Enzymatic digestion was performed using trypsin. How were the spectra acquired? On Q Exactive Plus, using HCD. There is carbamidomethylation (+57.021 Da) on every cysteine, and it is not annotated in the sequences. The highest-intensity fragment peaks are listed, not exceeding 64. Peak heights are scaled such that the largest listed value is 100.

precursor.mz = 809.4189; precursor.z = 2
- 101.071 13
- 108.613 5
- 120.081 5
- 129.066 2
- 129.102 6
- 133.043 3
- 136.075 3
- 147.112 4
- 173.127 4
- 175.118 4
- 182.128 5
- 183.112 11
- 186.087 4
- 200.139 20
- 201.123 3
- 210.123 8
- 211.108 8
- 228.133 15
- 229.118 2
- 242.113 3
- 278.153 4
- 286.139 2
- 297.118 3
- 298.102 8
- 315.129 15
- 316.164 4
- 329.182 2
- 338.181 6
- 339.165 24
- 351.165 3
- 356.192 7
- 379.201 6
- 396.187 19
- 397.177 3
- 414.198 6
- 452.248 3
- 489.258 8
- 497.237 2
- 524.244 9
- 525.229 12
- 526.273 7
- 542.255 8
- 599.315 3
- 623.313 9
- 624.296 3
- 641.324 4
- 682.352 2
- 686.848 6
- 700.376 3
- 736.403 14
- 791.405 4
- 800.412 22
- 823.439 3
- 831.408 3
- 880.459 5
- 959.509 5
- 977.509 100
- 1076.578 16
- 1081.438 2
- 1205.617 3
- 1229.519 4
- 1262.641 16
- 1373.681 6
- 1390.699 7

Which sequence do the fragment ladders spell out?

At charge 2+, a precursor m/z of 809.4189 gives a neutral mass of 1616.823 Da.

Beginning at water plus a proton (19.018), read the y ions from the C-terminus:
y1 147.112: +128.094 = K
y2 278.153: +131.041 = M
y3 379.201: +101.048 = T
y4 526.273: +147.072 = F
y6 736.403: +210.130 = a gap consistent with L/I + P
y7 823.439: +87.036 = S
y8 880.459: +57.020 = G
y9 977.509: +97.050 = P
y10 1076.578: +99.069 = V
y11 1205.617: +129.039 = E
y12 1262.641: +57.024 = G
y13 1390.699: +128.058 = Q
Whole peptide (MH+) minus the last y ion: 227.13 = a gap consistent with A + R, or L/I + N, or Q + V

The b-ion series, read from the N-terminus, with a start of 1.007 (one proton):
b2 228.133: +227.126 = a gap consistent with A + R, or L/I + N, or Q + V
b3 356.192: +128.059 = Q
b(n) 542.255: +186.063 = a gap consistent with W, or A + D, or E + G
b(n) 641.324: +99.069 = V

From these steps alone: <gap 227.126>QGEVPGS<gap 210.130>FTMK.

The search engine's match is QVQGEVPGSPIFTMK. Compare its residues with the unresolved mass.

The gap of 227.126 is QV, calculated 227.127.
The gap of 210.130 is PI, calculated 210.137.
The whole peptide comes to 1616.823 Da, against 1616.823 measured.

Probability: 0.99
Peaks accounted for: 977.509: y9, 339.165: b3-NH3, 800.412: parent-H2O 2+, 200.139: a2, 396.187: b4-NH3, 1262.641: y12, 1076.578: y10, 228.133: b2, 315.129: int(QGE), 736.403: y6, 101.071: a1, 525.229: b5-NH3, 623.313: b6-H2O, 524.244: b5-H2O, 542.255: b5, 211.108: b2-NH3, 210.123: b2-H2O, 489.258: y9 2+, 356.192: b3, 1390.699: y13, 526.273: y4, 414.198: int(VQGE), 338.181: b3-H2O, 686.848: y13-H2O 2+, 1373.681: y13-NH3, 379.201: y3, 129.102: y1-H2O, 880.459: y8, 120.081: imm. F, 641.324: b6, 147.112: y1, 186.087: int(QG), 278.153: y2, 201.123: int(EV-CO), 624.296: b6-NH3, 452.248: int(PGSPI), 599.315: int(PGSPIF), 1205.617: y11, 297.118: int(QGE-H2O), 823.439: y7, 242.113: int(PGS), 286.139: int(GEV), 229.118: int(EV)